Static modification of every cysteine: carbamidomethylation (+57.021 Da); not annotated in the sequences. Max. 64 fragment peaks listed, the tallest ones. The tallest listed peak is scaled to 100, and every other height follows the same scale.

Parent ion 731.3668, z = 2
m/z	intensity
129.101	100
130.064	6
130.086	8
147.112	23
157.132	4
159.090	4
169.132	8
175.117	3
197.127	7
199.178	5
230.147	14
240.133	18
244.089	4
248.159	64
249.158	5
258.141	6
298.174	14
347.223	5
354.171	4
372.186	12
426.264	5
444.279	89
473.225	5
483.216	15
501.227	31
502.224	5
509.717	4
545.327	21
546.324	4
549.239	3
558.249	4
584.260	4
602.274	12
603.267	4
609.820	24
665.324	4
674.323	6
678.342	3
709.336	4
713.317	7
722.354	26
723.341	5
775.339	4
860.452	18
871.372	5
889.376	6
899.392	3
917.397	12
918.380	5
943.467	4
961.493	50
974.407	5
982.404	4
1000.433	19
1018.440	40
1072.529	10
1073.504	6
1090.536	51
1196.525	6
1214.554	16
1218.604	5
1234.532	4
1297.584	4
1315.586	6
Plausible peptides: {"GGEKETEWTPVTK": 0.99}
PTMs: none | Chemical formula: C64H100N16O23 | Theoretical neutral mass: 1460.7147 Da | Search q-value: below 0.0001 | Protein: Small ribosomal subunit protein uS5 (rps-2, P51403) | Taxon: Caenorhabditis elegans
Annotation: y(1)-18 129.10, y(4) 444.28, y(2) 248.16, y(9) 1090.54, y(8) 961.49, b(9) 1018.44, b(5) 501.23, p-18^2 722.35, y(10)^2 609.82, y(1) 147.11, y(5) 545.33, b(9)-18 1000.43, int. EK-18 240.13, y(7) 860.45, b(11) 1214.55, b(5)-18 483.22, int. TPV 298.17, y(2)-18 230.15, b(6) 602.27, b(8) 917.40, b(4) 372.19, y(9)-18 1072.53, y(1)-17 130.09, int. PV-28 169.13, int. PV 197.13, int. EK 258.14, y(9)-17 1073.50, y(3) 347.22, y(4)-18 426.26, b(10)^2 558.25, b(3) 244.09, imm W 159.09, b(4)-18 354.17, b(6)-18 584.26, b(10)-18^2 549.24, b(8)-18 899.39

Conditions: Source species: Caenorhabditis elegans. The enzyme used for digestion was trypsin. Instrument: Orbitrap Exploris 480; fragmentation: HCD.